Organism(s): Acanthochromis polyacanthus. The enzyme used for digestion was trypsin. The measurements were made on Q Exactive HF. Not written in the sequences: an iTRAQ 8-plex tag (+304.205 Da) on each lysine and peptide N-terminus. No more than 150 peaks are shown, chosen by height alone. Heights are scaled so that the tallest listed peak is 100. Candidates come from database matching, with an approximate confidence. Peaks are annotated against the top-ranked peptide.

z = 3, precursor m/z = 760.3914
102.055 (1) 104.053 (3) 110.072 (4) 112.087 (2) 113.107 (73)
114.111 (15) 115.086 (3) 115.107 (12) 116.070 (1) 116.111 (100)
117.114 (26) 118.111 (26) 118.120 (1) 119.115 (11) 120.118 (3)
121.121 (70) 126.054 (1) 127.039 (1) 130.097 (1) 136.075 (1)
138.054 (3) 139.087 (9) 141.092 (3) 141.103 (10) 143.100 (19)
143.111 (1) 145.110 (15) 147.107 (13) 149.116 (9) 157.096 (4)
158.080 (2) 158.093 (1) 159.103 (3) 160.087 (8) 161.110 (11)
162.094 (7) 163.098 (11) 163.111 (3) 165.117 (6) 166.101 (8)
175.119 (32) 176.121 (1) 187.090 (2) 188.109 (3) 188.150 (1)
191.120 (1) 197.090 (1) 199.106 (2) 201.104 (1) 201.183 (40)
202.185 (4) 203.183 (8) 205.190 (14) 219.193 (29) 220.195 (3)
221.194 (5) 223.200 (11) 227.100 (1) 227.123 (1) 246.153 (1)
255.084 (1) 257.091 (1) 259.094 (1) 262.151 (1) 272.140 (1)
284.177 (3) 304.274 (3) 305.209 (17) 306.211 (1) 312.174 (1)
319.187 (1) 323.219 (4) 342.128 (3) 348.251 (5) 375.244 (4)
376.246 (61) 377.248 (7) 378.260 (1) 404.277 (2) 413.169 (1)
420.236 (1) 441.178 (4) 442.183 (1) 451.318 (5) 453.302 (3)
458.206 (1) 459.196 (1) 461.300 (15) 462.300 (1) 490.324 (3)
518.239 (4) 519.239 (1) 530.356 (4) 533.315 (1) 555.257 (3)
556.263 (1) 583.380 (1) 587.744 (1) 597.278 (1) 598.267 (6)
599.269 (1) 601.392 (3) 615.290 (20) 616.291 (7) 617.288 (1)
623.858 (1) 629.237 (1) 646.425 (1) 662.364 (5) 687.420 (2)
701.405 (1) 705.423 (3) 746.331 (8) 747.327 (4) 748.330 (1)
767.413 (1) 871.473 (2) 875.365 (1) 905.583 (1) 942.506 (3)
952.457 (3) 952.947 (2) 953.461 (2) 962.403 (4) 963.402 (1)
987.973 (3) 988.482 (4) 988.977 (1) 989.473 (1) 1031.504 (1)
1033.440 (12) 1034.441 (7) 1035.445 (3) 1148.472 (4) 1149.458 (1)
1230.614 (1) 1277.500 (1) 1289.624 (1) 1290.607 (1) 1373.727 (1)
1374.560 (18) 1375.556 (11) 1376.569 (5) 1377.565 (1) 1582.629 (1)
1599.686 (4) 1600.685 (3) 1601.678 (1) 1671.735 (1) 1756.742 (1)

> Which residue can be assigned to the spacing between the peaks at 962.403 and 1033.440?
Between the peaks lies a gap of 71.037, matching alanine (A), for which the residue mass is 71.037.

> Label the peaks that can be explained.
175.119 y1 +R | 518.239 y4 +PMD | 615.290 y5 +P | 746.331 y6 +M | 875.365 y7 +E | 962.403 y8 +S | 1033.440 y9 +A | 1148.472 y10 +D | 1277.500 y11 +E | 1374.560 y12 +P | 952.457 y14 2+ +PK | 376.246 b1 +A | 905.583 b3 +PK | 453.302 b3 2+ | 623.858 b6 2+ +PED | 767.413 b9 2+ +ASE | 158.093 y1-NH3 | 272.140 y2-H2O | 597.278 y5-H2O | 598.267 y5-NH3 | 348.251 a1 | 342.128 int(PED) | 441.178 int(PPMD) | 629.237 int(PEDASE) | 871.473 int(PKPED) | 102.055 Imm-E | 104.053 Imm-M | 112.087 Imm-R-NH3 | 305.209 tag ion | 113.107 tag reporter | 114.111 tag reporter | 115.107 tag reporter | 116.111 tag reporter | 117.114 tag reporter | 118.111 tag reporter | 118.120 tag reporter | 119.115 tag reporter | 120.118 tag reporter | 121.121 tag reporter | 176.121 y1 M+1 | 306.211 tag ion M+1 | 377.248 b1 M+1 | 442.183 int(PPMD) M+1 | 519.239 y4 M+1 | 599.269 y5-NH3 M+1 | 616.291 y5 M+1 | 617.288 y5 M+2 | 963.402 y8 M+1 | 1034.441 y9 M+1 | 1035.445 y9 M+2 | 1375.556 y12 M+1 | 1376.569 y12 M+2 | 1377.565 y12 M+3

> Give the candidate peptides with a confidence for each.
APKPEDASEMPPMDR (prob. 0.99)

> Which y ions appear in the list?
y1, y4, y5, y6, y7, y8, y9, y10, y11, y12 and y14.

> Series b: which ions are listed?
b1, b3, b6 and b9.